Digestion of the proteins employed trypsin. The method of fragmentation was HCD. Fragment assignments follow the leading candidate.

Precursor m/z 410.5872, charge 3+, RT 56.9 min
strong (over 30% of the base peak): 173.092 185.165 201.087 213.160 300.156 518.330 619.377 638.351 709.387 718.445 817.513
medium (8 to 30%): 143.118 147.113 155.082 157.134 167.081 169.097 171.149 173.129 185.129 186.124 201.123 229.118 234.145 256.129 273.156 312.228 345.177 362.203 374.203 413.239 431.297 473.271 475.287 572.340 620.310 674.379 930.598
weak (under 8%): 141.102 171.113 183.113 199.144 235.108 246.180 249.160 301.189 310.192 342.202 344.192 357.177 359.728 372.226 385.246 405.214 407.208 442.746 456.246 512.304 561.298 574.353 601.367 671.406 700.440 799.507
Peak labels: y1 +K at 147.113, y2 +V at 246.180, y3 +K(+57.02) at 431.297, y4 +S at 518.330, y5 +T at 619.377, y5++ at 310.192, y6 +V at 718.445, y6++ at 359.728, y7 +V at 817.513, y8 +L at 930.598, b2 +AE at 201.087, b3 +V at 300.156, b4 +L at 413.239, b5 +V at 512.304, y5-H2O at 601.367, y5-H2O++ at 301.189, y6-H2O at 700.440, y7-H2O at 799.507, a2 at 173.092, a4 at 385.246, internal-VV-CO at 171.149, internal-VT-CO at 173.129, internal-VT-H2O at 183.113, internal-VL-CO at 185.165, internal-VV at 199.144, internal-VT at 201.123, internal-VL at 213.160, internal-EV at 229.118, internal-SK(+57.02) at 273.156, internal-VLV at 312.228, internal-EVL at 342.202, internal-SK(+57.02)V at 372.226, internal-TSK(+57.02) at 374.203, internal-VTSK(+57.02) at 473.271
Candidate peptides:
1) AEVLVVTSK(+57.02)VK (highly likely)
Modifications: carbamidomethylation on K9
Elemental formula: C55H100N14O17
Calculated monoisotopic mass: 1228.7391 Da
Precursor error: +0.6 ppm
Share of listed intensity explained: 68%
Backbone bonds with an ion: 9 of 10
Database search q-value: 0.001
Neutral mass: 1228.740 Da
Order taken from the database: A1-E2